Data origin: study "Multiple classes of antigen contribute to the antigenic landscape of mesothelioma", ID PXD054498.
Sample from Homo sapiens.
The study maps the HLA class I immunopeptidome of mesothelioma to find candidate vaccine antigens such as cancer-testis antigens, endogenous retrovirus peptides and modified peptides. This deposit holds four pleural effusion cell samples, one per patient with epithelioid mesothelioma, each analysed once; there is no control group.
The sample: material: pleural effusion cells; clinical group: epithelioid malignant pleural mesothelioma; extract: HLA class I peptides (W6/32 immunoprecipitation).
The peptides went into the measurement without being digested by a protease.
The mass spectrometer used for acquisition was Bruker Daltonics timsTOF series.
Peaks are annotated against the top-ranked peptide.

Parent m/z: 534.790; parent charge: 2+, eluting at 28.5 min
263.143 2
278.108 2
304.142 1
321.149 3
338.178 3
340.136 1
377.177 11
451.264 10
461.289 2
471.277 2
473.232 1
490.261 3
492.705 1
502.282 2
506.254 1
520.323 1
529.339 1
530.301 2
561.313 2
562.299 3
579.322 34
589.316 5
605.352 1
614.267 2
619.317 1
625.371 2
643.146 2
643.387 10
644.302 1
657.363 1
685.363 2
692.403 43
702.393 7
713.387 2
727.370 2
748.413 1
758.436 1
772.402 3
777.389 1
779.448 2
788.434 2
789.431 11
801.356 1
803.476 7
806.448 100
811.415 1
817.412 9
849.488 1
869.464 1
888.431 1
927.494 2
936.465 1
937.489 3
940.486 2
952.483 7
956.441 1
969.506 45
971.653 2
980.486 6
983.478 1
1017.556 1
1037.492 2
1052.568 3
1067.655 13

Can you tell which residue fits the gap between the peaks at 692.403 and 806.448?
It works out to 114.045, which fits asparagine (N) (residue mass 114.043).

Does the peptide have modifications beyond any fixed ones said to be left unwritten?
The answer is no.

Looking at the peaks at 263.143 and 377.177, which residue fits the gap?
Observed difference: 114.034. Matching residue: asparagine (N). Residue mass: 114.043.

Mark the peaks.
263.143 = b2 | 278.108 = int(YN) | 321.149 = y2-NH3 | 338.178 = y2 | 377.177 = b3 | 451.264 = y3 | 473.232 = b4-NH3 | 490.261 = b4 | 561.313 = y4-H2O | 562.299 = y4-NH3 | 579.322 = y4 | 692.403 = y5 | 713.387 = b6-H2O | 789.431 = y6-NH3 | 806.448 = y6 | 952.483 = y7-NH3 | 969.506 = y7

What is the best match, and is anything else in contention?
VYNIQIRY (confidence 0.99)